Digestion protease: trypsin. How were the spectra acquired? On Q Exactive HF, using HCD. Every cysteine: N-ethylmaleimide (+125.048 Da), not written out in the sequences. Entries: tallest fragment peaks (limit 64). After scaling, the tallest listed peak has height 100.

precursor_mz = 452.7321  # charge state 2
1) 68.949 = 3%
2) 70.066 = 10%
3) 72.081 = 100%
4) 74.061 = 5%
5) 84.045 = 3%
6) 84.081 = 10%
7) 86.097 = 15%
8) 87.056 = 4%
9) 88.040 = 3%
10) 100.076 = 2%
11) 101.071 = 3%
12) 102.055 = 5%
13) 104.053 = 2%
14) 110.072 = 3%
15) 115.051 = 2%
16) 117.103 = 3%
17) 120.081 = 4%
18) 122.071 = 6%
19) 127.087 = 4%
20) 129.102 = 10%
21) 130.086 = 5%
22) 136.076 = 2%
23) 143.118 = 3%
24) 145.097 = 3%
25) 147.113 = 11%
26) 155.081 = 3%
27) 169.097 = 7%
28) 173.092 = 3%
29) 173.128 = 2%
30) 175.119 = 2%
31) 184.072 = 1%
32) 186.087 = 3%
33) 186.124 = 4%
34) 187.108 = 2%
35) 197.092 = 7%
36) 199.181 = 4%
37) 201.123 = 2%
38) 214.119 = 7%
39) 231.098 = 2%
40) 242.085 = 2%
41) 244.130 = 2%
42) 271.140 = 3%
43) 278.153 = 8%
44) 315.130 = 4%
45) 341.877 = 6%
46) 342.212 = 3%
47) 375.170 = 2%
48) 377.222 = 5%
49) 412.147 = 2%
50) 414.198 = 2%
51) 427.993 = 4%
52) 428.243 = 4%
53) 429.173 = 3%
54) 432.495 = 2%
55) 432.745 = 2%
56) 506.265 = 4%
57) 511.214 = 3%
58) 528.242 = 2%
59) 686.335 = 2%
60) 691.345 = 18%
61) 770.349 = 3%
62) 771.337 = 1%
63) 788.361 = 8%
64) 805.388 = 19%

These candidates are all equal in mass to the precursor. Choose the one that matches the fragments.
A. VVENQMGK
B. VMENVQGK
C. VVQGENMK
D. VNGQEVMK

Result: D, VNGQEVMK. Matched ions (b and y): 2 for A, 2 for B, 3 for C and 9 for D.

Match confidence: 0.99
Peaks accounted for: immonium V (72.081), y7 (805.388), y6 (691.345), y1 (147.113), immonium K-NH3 (84.081), y1-H2O (129.102), y7-NH3 (788.361), y2 (278.153), b2-NH3 (197.092), b2 (214.119), immonium E (102.055), y3 (377.222), y1-NH3 (130.086), immonium N (87.056), a2 (186.124), internal GQE (315.130), y4 (506.265), immonium Q (101.071), immonium E-H2O (84.045), internal GQ (186.087), b5-NH3 (511.214), b3 (271.140), internal NGQE (429.173), immonium M (104.053), internal GQEV (414.198), b5 (528.242)